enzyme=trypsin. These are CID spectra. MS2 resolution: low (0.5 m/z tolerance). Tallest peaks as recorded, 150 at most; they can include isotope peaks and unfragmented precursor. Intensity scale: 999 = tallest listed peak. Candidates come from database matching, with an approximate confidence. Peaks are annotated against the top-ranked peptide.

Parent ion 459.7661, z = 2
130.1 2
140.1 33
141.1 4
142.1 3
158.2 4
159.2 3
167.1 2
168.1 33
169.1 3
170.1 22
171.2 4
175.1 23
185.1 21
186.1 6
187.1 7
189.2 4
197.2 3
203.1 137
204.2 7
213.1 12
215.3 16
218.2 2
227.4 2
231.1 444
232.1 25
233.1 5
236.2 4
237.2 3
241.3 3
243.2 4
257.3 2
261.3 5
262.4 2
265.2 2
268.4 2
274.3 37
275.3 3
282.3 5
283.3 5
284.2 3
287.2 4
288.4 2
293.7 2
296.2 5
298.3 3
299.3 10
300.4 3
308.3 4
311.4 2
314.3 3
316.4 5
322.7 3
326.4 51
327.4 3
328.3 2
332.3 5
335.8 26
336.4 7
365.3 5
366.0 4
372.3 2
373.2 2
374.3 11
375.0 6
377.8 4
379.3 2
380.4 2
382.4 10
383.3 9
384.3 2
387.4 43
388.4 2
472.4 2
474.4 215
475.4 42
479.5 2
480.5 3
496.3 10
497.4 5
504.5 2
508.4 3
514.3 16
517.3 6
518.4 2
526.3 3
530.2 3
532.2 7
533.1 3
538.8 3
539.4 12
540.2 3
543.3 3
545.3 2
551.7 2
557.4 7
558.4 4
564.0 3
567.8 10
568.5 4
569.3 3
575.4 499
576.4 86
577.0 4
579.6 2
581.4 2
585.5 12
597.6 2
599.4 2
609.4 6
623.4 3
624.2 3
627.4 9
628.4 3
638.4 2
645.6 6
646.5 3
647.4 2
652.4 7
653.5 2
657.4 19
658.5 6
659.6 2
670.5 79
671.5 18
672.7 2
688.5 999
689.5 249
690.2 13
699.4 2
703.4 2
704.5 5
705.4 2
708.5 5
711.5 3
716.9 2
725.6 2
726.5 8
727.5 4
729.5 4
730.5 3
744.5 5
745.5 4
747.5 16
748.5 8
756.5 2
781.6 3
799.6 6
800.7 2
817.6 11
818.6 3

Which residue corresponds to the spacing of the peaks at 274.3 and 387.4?
Gap 113.1: leucine or isoleucine (L/I), residue mass 113.1.

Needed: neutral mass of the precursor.
It comes to 917.518 Da, via (m/z − 1.00728) × 2.

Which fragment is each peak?
175.1 (y1), 274.3 (y2), 387.4 (y3), 474.4 (y4), 575.4 (y5), 688.5 (y6), 231.1 (b2), 670.5 (y6-18), 335.8 (y6-18^2), 203.1 (a2), 388.4 (y3+i), 475.4 (y4+i), 576.4 (y5+i), 671.5 (y6-18+i), 689.5 (y6+i)

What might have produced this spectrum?
TELTSIVR (0.99)

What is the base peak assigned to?
The peak at m/z 688.5 comes from y6, that is, the last 6 residues (LTSIVR), charge 1+.

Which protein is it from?
Hemerythrin-like domain-containing protein (Bd3532, Q6MHK9, Bdellovibrio bacteriovorus), residues 45 to 52.